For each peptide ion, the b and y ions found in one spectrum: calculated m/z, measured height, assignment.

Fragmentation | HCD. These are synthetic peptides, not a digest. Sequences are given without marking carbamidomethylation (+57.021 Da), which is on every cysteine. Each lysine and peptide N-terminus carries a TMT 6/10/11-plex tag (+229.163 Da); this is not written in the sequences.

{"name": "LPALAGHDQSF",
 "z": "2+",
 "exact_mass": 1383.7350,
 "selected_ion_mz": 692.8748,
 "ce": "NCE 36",
 "peaks": [[166.086, 800, "y1"], [253.118, 400, "y2"], [343.254, 6299, "b1"], [440.307, 400, "b2"], [445.276, 1400, "b7^2"], [502.790, 6802, "b8^2"], [511.344, 2200, "b3"], [566.819, 1600, "b9^2"], [610.335, 600, "b10^2"], [624.428, 4600, "b4"], [633.263, 600, "y5"], [690.284, 500, "y6"], [695.465, 4800, "b5"], [752.487, 10000, "b6"], [761.321, 300, "y7"], [874.405, 200, "y8"], [889.546, 400, "b7"], [1004.573, 500, "b8"], [1042.495, 700, "y10"]]}

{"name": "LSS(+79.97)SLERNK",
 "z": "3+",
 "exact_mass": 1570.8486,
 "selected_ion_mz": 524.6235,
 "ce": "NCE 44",
 "peaks": [[323.714, 5200, "y3^2"], [343.254, 7002, "b1"], [376.276, 8901, "y1"], [388.235, 1200, "y4^2"], [444.777, 800, "y5^2"], [488.293, 2400, "y6^2"], [490.319, 10000, "y2"]]}

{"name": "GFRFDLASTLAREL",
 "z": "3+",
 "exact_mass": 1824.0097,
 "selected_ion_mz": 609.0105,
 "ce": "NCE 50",
 "peaks": [[132.102, 900, "y1"], [287.192, 2600, "b1"], [295.684, 3301, "b3^2"], [417.246, 700, "y3"], [426.732, 10000, "b5^2"], [434.260, 3501, "b2"], [483.274, 1600, "b6^2"], [488.283, 2000, "y4"], [518.792, 1100, "b7^2"], [562.309, 1899, "b8^2"], [601.367, 1500, "y5"], [612.832, 1000, "b9^2"], [789.446, 2200, "y7"], [852.457, 1200, "b5"], [860.484, 2500, "y8"], [973.568, 900, "y9"], [1224.657, 900, "b9"]]}

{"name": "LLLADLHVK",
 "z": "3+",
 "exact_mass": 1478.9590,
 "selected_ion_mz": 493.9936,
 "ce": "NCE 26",
 "peaks": [[306.705, 5298, "y3^2"], [343.254, 200, "b1"], [363.247, 10000, "y4^2"], [376.276, 4800, "y1"], [420.761, 300, "y5^2"], [456.338, 400, "b2"], [475.344, 7598, "y2"], [503.318, 5498, "b7^2"], [552.853, 1700, "b8^2"], [569.422, 600, "b3"], [612.403, 1500, "y3"], [640.460, 400, "b4"], [755.486, 9702, "b5"], [868.570, 4500, "b6"]]}

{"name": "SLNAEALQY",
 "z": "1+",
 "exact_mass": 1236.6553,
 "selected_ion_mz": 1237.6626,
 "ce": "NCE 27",
 "peaks": [[310.140, 100, "y2"], [317.202, 500, "b1"], [430.286, 900, "b2"], [544.329, 1801, "b3"], [615.366, 1801, "b4"], [744.409, 6401, "b5"], [815.446, 7998, "b6"], [921.468, 100, "y8"], [928.530, 8901, "b7"], [1056.589, 10000, "b8"]]}

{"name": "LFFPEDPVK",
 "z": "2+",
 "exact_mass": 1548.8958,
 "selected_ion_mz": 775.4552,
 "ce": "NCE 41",
 "peaks": [[343.254, 6001, "b1"], [376.276, 4500, "y1"], [475.344, 700, "y2"], [490.323, 5898, "b2"], [572.397, 10000, "y3"], [637.391, 2500, "b3"], [687.424, 700, "y4"], [816.466, 200, "y5"], [863.486, 300, "b5"], [913.519, 1500, "y6"], [978.513, 1600, "b6"], [1060.588, 300, "y7"], [1207.656, 100, "y8"]]}

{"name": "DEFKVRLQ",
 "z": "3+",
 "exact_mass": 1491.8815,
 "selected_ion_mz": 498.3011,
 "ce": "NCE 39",
 "peaks": [[147.076, 2700, "y1"], [260.160, 1300, "y2"], [345.197, 3000, "b1"], [416.262, 500, "y3"], [436.798, 300, "y5^2"], [474.240, 2900, "b2"], [489.787, 10000, "b4^2"], [510.332, 1500, "y6^2"], [515.330, 500, "y4"], [539.321, 2800, "b5^2"], [574.853, 2600, "y7^2"], [617.371, 100, "b6^2"], [621.308, 500, "b3"]]}

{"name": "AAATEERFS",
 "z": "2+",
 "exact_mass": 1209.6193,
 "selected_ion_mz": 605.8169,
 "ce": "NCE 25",
 "peaks": [[253.118, 1200, "y2"], [301.207, 2300, "b1"], [372.244, 1400, "b2"], [409.219, 2700, "y3"], [443.282, 1200, "b3"], [479.761, 8101, "b7^2"], [538.262, 10000, "y4"], [544.329, 900, "b4"], [553.296, 5098, "b8^2"], [673.372, 7998, "b5"], [768.352, 300, "y6"], [802.414, 1500, "b6"], [839.389, 700, "y7"], [910.427, 1100, "y8"]]}

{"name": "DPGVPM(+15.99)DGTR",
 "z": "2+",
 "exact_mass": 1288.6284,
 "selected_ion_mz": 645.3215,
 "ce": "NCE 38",
 "peaks": [[175.119, 1600, "y1"], [276.167, 200, "y2"], [333.188, 9502, "y3"], [345.197, 10000, "b1"], [442.250, 100, "b2"], [448.215, 700, "y4"], [499.271, 1500, "b3"], [598.340, 5298, "b4"], [692.303, 400, "y6"], [842.428, 100, "b6"], [945.446, 1300, "y9"], [957.455, 200, "b7"]]}

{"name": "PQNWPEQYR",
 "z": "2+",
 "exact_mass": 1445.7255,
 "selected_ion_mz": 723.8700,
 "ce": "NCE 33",
 "peaks": [[175.119, 8901, "y1"], [327.223, 200, "b1"], [338.182, 1400, "y2"], [455.282, 3601, "b2"], [466.241, 6699, "y3"], [569.324, 7300, "b3"], [595.283, 400, "y4"], [692.336, 6299, "y5"], [755.404, 10000, "b4"], [852.457, 100, "b5"], [878.416, 2100, "y6"], [981.499, 3601, "b6"], [992.458, 1801, "y7"], [1109.558, 2100, "b7"], [1120.517, 800, "y8"], [1272.621, 1500, "b8"]]}

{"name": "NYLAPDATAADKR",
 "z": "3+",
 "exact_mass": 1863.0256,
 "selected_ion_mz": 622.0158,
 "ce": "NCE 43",
 "peaks": [[175.119, 2800, "y1"], [266.692, 10000, "y2^2"], [324.206, 300, "y3^2"], [344.213, 6899, "b1"], [359.724, 200, "y4^2"], [395.243, 300, "y5^2"], [445.766, 200, "y6^2"], [481.285, 3401, "y7^2"], [507.276, 8198, "b2"], [532.377, 5098, "y2"], [538.799, 200, "y8^2"], [587.325, 1400, "y9^2"], [620.361, 6299, "b3"], [622.843, 500, "y10^2"], [647.404, 400, "y3"], [679.385, 200, "y11^2"], [691.398, 5098, "b4"], [718.441, 300, "y4"], [760.917, 200, "y12^2"], [788.450, 100, "b5"], [789.478, 400, "y5"], [845.464, 200, "b12^2"], [890.526, 200, "y6"], [903.477, 1400, "b6"], [961.563, 1000, "y7"], [974.514, 300, "b7"], [1076.590, 300, "y8"], [1173.642, 1200, "y9"], [1244.680, 300, "y10"], [1357.764, 100, "y11"]]}

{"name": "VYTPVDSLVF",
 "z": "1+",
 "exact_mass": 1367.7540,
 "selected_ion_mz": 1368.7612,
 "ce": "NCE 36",
 "peaks": [[329.239, 8901, "b1"], [492.302, 10000, "b2"], [593.350, 8799, "b3"], [690.402, 200, "b4"], [789.471, 900, "b5"], [904.498, 5400, "b6"], [991.530, 2600, "b7"], [1104.614, 700, "b8"], [1203.682, 200, "b9"]]}

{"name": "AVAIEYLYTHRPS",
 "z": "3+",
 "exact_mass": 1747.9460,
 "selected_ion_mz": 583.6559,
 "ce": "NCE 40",
 "peaks": [[203.103, 800, "y2"], [248.635, 800, "y4^2"], [299.159, 600, "y5^2"], [301.207, 1400, "b1"], [359.204, 1000, "y3"], [380.690, 400, "y6^2"], [400.276, 3000, "b2"], [437.233, 200, "y7^2"], [471.313, 8999, "b3"], [496.263, 2300, "y4"], [584.397, 5098, "b4"], [597.310, 3799, "y5"], [713.440, 10000, "b5"], [760.374, 4700, "y6"], [873.458, 1500, "y7"], [876.503, 2400, "b6"], [989.587, 400, "b7"], [1036.521, 700, "y8"], [1165.564, 200, "y9"]]}

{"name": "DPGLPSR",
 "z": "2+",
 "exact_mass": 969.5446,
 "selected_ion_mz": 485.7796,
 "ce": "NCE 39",
 "peaks": [[175.119, 2500, "y1"], [313.685, 100, "y6^2"], [345.197, 7900, "b1"], [359.204, 700, "y3"], [442.250, 100, "b2"], [472.288, 100, "y4"], [499.271, 1600, "b3"], [529.309, 200, "y5"], [612.355, 2500, "b4"], [626.362, 10000, "y6"], [796.440, 200, "b6"]]}